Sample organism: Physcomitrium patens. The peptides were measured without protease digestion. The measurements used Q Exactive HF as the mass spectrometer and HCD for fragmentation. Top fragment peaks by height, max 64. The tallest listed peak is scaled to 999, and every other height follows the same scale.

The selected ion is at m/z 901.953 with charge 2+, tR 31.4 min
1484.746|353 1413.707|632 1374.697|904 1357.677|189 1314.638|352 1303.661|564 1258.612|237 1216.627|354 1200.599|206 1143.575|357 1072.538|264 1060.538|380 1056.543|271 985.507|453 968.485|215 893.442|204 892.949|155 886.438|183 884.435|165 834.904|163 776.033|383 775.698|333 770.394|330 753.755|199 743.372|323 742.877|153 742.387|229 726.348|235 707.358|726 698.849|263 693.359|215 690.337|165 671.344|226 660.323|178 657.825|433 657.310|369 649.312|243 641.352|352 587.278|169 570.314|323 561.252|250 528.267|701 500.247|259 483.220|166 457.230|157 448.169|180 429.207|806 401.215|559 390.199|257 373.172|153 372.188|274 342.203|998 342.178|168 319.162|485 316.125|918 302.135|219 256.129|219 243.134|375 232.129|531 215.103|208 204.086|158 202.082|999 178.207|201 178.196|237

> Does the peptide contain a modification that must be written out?
No, none.

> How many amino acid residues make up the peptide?
It has 19 residues.

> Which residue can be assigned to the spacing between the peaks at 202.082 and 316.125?
It works out to 114.043, which fits asparagine (N) (residue mass 114.043).

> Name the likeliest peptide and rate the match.
1) SNNIASGVKSNAGNVASNV (confident)

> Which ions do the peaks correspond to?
{"b2": 202.082, "y2-17": 215.103, "y2": 232.129, "y3-17": 302.135, "b3": 316.125, "y3": 319.162, "int NNI": 342.178, "y4-18": 372.188, "y4-17": 373.172, "y4": 390.199, "a4": 401.215, "b4": 429.207, "b5-17": 483.220, "b5": 500.247, "b6": 587.278, "b14-17^2": 649.312, "b14^2": 657.825, "b15-17^2": 698.849, "b15^2": 707.358, "b8-17": 726.348, "b16^2": 742.877, "b8": 743.372, "b18-17^2": 834.904, "parent-18^2": 892.949, "parent-17^2": 893.442, "y11": 1060.538, "b11": 1072.538, "b12": 1143.575, "b13": 1200.599, "y13": 1216.627, "y14": 1303.661, "b14": 1314.638, "y15-17": 1357.677, "y15": 1374.697, "b15": 1413.707, "b16": 1484.746}

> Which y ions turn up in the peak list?
y2, y3, y4, y11, y13, y14 and y15.